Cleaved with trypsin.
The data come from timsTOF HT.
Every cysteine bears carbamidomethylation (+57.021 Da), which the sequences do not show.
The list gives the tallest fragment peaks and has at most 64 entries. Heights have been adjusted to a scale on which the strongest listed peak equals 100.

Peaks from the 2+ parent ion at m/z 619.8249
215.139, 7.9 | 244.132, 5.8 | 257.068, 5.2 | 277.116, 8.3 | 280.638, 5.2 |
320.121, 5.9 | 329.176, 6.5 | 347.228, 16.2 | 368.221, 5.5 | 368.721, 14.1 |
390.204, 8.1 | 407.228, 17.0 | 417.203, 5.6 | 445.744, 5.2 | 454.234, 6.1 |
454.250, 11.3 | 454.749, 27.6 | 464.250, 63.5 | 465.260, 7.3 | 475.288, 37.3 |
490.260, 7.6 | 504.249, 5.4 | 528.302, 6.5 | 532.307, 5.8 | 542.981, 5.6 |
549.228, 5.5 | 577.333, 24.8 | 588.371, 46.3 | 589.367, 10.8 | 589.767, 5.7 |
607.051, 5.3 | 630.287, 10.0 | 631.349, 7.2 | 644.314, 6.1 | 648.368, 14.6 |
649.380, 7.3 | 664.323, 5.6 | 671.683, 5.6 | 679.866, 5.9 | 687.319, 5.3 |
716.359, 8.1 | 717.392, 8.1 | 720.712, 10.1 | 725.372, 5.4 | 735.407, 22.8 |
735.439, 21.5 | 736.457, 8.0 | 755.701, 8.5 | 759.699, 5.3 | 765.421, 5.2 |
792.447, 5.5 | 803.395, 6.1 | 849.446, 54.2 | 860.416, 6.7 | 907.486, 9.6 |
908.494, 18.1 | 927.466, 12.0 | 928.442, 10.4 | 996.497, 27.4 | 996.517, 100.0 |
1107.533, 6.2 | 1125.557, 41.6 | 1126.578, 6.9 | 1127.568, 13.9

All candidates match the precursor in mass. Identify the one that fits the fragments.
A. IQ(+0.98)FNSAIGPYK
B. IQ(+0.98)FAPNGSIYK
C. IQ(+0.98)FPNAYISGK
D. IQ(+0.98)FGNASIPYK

The answer is A, IQ(+0.98)FNSAIGPYK. b and y ion matches: 10 for A, 4 for B, 4 for C and 5 for D.

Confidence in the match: firm
Fragment annotation: y9+ 996.517, y4+ 464.250, y8+ 849.446, y10+ 1125.557, y5+ 577.333, y7+ 735.407, y3+ 407.228, y6+ 648.368, internal Q(+0.98)F 277.116, b3+ 390.204, y7-H2O+ 717.392, a2+ 215.139, y6-NH3+ 631.349, y10-H2O+ 1107.533, b6-H2O+ 644.314, b4+ 504.249